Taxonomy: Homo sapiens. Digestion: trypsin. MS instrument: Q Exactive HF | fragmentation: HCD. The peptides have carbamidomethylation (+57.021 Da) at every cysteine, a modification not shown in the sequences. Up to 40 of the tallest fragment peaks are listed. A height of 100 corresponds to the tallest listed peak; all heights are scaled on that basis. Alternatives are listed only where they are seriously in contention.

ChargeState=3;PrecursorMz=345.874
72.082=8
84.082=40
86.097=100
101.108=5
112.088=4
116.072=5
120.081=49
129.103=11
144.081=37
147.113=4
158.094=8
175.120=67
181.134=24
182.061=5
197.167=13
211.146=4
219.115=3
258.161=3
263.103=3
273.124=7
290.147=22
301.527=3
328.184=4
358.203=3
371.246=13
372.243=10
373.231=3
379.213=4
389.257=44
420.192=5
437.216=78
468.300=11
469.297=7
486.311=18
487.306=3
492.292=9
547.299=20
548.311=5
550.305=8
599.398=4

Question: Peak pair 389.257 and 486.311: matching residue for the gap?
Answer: The distance between the peaks is 97.054, which fits the residue mass of proline (P), 97.053.

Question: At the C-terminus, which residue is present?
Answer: The residue is arginine (R).

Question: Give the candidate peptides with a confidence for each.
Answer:
1. KFLPLFDR, probability 99%

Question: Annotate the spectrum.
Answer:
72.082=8 none
84.082=40 Imm-K-NH3
86.097=100 Imm-L/I
101.108=5 a(1)+
112.088=4 Imm-R-NH3
116.072=5 none
120.081=49 Imm-F
129.103=11 none
144.081=37 none
147.113=4 none
158.094=8 y(1)-NH3+
175.120=67 y(1)+
181.134=24 none
182.061=5 none
197.167=13 none
211.146=4 int(LP)
219.115=3 y(3)++
258.161=3 b(2)-H2O+
263.103=3 int(FD)
273.124=7 y(2)-NH3+
290.147=22 y(2)+
301.527=3 none
328.184=4 none
358.203=3 none
371.246=13 b(3)-H2O+
372.243=10 none
373.231=3 none
379.213=4 none
389.257=44 b(3)+
420.192=5 y(3)-NH3+
437.216=78 y(3)+
468.300=11 b(4)-H2O+
469.297=7 none
486.311=18 b(4)+
487.306=3 none
492.292=9 none
547.299=20 none
548.311=5 none
550.305=8 y(4)+
599.398=4 b(5)+

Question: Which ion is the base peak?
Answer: The peak at m/z 86.097 is the ion Imm-L/I, which here means the immonium ion of leucine or isoleucine.

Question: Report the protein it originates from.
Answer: 10 kDa heat shock protein, mitochondrial (HSPE1, P61604), residues 8 to 15.

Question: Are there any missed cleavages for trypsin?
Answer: The missed-cleavage count is 1, with no cut after K1.

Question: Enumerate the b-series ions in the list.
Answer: b3, b4 and b5.